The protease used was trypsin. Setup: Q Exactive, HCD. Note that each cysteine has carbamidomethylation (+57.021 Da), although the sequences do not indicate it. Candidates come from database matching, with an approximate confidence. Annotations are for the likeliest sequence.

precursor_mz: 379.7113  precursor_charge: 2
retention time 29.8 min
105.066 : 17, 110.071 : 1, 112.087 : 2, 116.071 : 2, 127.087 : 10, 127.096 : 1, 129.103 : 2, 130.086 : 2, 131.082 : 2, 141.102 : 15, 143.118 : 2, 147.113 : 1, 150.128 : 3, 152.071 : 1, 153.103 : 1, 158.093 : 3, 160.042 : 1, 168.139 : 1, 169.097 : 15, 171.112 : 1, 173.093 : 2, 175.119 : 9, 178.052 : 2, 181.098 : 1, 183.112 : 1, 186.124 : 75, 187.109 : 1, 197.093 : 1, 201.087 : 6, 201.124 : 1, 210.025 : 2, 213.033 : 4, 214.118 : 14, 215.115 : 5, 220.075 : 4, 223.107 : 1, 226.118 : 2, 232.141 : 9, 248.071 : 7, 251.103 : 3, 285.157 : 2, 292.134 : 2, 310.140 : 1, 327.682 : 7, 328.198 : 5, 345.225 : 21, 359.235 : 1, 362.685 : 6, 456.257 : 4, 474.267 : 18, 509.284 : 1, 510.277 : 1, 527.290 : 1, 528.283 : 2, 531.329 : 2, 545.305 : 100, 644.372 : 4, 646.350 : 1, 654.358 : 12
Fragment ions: immonium R-NH3 112.087, int VA-CO 143.118, y(1)-NH3+ 158.093, int VA 171.112, int AE-CO 173.093, y(1)+ 175.119, a(2)+ 186.124, b(2)-NH3+ 197.093, int AE 201.087, b(2)+ 214.118, y(2)-NH3+ 215.115, y(2)+ 232.141, b(3)+ 285.157, y(3)-NH3+ 328.198, y(3)+ 345.225, y(4)-H2O+ 456.257, y(4)+ 474.267, y(5)-NH3+ 528.283, y(5)+ 545.305, y(6)+ 644.372
Match: NVAEIGR
Conf.: very strong, 99%
Modifications: none
Formula: C31H55N11O11
Calculated monoisotopic mass: 757.4083 Da
Mass error: -0.3 ppm
Intensity explained: 67%
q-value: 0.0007
Measured neutral mass: 757.408 Da